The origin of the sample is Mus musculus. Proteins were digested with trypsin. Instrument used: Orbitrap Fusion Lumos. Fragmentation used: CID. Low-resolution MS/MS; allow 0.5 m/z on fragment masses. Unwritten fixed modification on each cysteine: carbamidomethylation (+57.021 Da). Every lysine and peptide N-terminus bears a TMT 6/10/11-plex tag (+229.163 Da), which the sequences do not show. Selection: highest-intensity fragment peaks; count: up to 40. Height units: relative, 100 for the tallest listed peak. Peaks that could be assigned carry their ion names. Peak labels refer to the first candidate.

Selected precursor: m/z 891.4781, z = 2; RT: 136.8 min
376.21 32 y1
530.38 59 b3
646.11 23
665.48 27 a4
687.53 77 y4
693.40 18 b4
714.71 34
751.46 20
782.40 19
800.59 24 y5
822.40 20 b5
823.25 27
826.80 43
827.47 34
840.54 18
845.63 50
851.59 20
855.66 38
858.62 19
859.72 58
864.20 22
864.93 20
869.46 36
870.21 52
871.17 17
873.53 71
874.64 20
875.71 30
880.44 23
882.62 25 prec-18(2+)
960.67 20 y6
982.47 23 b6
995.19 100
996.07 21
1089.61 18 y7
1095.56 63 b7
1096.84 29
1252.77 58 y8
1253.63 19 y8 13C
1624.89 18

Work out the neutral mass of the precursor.
A neutral mass of 1780.942 Da follows from (m/z − 1.00728) × 2.

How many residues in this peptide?
It contains 11 residues.

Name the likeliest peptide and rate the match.
NADYECLPTLK
Conf.: 0.99